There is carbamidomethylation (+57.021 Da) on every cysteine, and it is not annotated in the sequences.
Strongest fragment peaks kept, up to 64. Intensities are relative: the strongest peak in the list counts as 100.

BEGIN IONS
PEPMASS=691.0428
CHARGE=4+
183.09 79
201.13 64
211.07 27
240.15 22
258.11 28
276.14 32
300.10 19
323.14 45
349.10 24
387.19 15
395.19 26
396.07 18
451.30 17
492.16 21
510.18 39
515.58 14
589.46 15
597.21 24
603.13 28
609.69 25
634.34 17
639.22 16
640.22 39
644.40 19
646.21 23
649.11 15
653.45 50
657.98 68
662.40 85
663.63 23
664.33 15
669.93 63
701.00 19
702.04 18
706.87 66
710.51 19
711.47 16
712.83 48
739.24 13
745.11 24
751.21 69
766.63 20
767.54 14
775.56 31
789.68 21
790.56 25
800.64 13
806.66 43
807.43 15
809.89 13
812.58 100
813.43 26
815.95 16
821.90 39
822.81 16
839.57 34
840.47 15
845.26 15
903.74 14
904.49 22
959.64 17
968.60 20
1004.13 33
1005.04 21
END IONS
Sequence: EVS[+79.9663]DDEAEEKEDKEEEKEKEEK (99%)
Formula: C108H174N27O55P
Precursor error: +1.3 ppm
Explained intensity: 41%
From protein: Heat shock protein HSP 90-alpha (HSP90AA1, P07900)
Organism: Homo sapiens
Residues whose order the peaks leave open: E1-V2, E11-D12, E18-E20, E21-K22
Marked peaks:
- 662.40: y5
- 751.21: y18+++
- 657.98: b16+++
- 201.13: a2
- 669.93: y16+++
- 653.45: y10++
- 712.83: y17+++
- 839.57: y13++
- 1004.13: y16++
- 276.14: y2
- 775.56: y12++
- 603.13: y14+++
- 211.07: b2-H2O
- 790.56: y6
- 646.21: y15+++
- 789.68: y19+++
- 968.60: y15++
- 387.19: y3-H2O
- 589.46: y9++
- 845.26: y20+++

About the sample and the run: The specimen is from Homo sapiens. The instrument was Orbitrap Fusion. MS2 resolution: low (0.5 m/z tolerance).